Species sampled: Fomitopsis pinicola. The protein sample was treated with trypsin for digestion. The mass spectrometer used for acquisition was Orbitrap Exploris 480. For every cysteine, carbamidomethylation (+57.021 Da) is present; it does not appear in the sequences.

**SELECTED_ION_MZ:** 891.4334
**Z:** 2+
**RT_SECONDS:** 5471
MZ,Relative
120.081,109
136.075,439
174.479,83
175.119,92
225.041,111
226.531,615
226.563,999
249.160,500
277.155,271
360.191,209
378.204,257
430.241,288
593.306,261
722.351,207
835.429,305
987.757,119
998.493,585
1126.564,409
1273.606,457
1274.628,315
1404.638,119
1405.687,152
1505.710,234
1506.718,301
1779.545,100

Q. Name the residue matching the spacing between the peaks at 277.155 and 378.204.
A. Gap: 101.049 | Match: threonine (T) | Residue mass: 101.048

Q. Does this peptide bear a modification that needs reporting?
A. None to report.

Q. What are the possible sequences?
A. YITMFQYLEYPASR (confidence 0.99)

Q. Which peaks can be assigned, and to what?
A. 120.081 -> imm F, 136.075 -> imm Y, 175.119 -> y1, 249.160 -> a2, 277.155 -> b2, 360.191 -> b3-H2O, 378.204 -> b3, 430.241 -> y4, 593.306 -> y5, 722.351 -> y6, 835.429 -> y7, 998.493 -> y8, 1126.564 -> y9, 1273.606 -> y10, 1505.710 -> y12, 1506.718 -> y12 isotope

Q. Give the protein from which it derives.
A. GMC oxidoreductase (DAEQUDRAFT_702076, A0A165U9X1, Daedalea quercina), residues 417 to 430 (not unique: other genes encoding it, 1).